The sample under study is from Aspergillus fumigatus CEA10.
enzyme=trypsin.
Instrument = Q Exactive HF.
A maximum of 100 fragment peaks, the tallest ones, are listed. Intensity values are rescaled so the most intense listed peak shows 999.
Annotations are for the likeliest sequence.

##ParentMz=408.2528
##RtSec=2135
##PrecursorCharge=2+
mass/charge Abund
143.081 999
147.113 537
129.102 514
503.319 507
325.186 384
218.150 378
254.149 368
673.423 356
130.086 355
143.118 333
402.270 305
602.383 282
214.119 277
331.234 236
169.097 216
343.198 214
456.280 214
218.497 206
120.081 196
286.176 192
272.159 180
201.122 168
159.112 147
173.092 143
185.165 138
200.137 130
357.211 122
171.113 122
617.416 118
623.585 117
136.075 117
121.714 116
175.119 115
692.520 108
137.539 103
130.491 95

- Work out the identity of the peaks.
  y1-18 129.10 | y1-17 130.09 | b2 143.08 | int. AV-28 143.12 | y1 147.11 | int. AV 171.11 | int. TA 173.09 | y2-18 200.14 | y2-17 201.12 | b3 214.12 | y2 218.15 | int. AVT-18 254.15 | int. AVT 272.16 | int. TAL 286.18 | y3 331.23 | int. AAVT 343.20 | int. TALA 357.21 | y4 402.27 | y5 503.32 | y6 602.38 | y7 673.42

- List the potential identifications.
  AAAVTALAK (near certain)

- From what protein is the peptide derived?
  Coatomer subunit gamma (KXV57_003280, A0A8H4I504), residues 457 to 465.

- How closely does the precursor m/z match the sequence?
  The m/z calculates to 408.2529, so the error is -0.3 ppm.